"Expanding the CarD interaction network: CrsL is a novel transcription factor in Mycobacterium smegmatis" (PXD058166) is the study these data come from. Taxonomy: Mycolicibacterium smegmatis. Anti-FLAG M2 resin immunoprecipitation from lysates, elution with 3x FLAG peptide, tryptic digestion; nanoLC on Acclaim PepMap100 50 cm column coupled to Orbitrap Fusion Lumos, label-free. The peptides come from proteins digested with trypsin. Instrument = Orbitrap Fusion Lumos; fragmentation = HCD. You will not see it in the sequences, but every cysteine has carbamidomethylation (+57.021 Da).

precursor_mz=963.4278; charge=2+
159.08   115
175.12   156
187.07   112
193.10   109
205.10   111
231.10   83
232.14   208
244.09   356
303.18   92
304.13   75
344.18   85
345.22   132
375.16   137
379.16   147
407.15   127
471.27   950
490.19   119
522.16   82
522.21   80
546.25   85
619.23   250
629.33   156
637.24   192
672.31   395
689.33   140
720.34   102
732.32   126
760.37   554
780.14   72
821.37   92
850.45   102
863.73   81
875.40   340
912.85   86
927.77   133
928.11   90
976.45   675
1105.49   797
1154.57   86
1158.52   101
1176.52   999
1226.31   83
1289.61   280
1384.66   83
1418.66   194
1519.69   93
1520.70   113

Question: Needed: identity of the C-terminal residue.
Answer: That is arginine (R).

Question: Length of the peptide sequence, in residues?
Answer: Length: 18 residues.

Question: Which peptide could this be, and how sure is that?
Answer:
* DAGYTELAETDAW(+31.99)PAAGR, probability 0.90

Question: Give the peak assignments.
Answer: 175.12 (y1 +R), 232.14 (y2 +G), 303.18 (y3 +A), 471.27 (y5 +PA), 689.33 (y6 +W(+31.99)), 760.37 (y7 +A), 875.40 (y8 +D), 976.45 (y9 +T), 1105.49 (y10 +E), 1176.52 (y11 +A), 1289.61 (y12 +L), 1418.66 (y13 +E), 1519.69 (y14 +T), 187.07 (b2 +DA), 244.09 (b3 +G), 407.15 (b4 +Y), 637.24 (b6 +TE), 821.37 (b8 +LA), 672.31 (y6-NH3), 490.19 (b5-H2O), 619.23 (b6-H2O), 732.32 (b7-H2O), 159.08 (a2), 379.16 (a4), 231.10 (TE internal), 344.18 (TEL internal), 1520.70 (y14 13C)